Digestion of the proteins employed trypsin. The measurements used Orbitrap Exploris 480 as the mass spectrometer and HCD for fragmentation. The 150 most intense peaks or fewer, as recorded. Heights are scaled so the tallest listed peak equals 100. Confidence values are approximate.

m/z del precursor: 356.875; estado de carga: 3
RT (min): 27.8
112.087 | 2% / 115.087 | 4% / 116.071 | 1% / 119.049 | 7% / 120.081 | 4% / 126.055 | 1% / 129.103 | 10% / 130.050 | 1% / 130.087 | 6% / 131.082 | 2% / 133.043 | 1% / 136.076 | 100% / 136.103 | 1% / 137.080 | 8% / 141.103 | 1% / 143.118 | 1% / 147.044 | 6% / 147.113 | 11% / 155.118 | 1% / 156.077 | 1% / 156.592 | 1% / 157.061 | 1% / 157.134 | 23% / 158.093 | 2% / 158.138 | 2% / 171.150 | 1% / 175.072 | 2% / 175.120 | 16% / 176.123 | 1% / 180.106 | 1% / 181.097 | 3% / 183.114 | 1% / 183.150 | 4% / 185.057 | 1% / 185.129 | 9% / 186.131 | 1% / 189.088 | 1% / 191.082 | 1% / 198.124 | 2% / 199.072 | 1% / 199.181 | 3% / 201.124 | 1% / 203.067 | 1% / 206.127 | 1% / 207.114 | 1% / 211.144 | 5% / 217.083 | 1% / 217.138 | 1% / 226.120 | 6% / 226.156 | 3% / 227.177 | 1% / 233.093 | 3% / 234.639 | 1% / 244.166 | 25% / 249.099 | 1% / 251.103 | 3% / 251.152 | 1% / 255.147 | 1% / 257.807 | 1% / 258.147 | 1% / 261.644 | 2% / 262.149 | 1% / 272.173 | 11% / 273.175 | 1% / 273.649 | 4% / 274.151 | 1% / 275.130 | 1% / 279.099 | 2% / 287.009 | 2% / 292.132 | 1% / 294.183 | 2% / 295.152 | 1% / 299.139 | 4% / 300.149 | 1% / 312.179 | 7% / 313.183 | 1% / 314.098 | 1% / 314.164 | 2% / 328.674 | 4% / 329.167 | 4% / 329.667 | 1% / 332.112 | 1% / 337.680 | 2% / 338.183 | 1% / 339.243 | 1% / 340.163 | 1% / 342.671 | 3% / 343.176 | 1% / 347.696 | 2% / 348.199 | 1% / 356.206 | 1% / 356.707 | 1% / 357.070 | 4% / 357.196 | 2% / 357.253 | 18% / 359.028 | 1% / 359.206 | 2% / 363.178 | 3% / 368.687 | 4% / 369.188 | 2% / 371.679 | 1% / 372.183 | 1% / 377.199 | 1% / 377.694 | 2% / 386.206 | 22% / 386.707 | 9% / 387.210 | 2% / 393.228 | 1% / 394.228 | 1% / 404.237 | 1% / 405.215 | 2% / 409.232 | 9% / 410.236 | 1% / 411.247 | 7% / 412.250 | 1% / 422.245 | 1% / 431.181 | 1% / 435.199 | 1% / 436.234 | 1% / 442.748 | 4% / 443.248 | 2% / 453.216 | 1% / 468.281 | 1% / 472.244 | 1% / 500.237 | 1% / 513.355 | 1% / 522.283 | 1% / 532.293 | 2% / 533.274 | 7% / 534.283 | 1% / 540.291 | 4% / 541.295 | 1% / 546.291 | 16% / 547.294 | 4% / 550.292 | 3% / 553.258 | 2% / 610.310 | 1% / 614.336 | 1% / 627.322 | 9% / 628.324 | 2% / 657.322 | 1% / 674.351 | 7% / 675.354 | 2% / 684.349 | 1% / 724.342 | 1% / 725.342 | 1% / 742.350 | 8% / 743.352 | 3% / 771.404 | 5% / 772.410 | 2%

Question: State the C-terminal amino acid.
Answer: Residue: arginine (R).

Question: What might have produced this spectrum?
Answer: ALLPQHHPR
Confidence in the match: 99%

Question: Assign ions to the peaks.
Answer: 157.134 a_2+, 386.206 y_6++, 175.120 y_1+, 546.291 y_4+, 272.173 y_2+, 185.129 b_2+, 386.707 y_6++ isotope, 409.232 y_3+, 674.351 y_5+, 771.404 y_6+, 273.649 y_4++, 442.748 y_7++, 547.294 y_4+ isotope, 329.167 y_5-NH3++, 363.178 internal PQH, 112.087 imm R-NH3, 675.354 y_5+ isotope, 772.410 y_6+ isotope, 443.248 y_7++ isotope, 387.210 y_6++ 2nd isotope, 337.680 y_5++, 158.093 y_1-NH3+, 377.694 y_6-NH3++, 158.138 a_2+ isotope, 410.236 y_3+ isotope, 273.175 y_2+ isotope, 500.237 internal PQHH, 657.322 y_5-NH3+, 329.667 y_5-NH3++ isotope, 274.151 y_4++ isotope, 255.147 y_2-NH3+, 176.123 y_1+ isotope, 257.807 y_6+++, 338.183 y_5++ isotope, 186.131 b_2+ isotope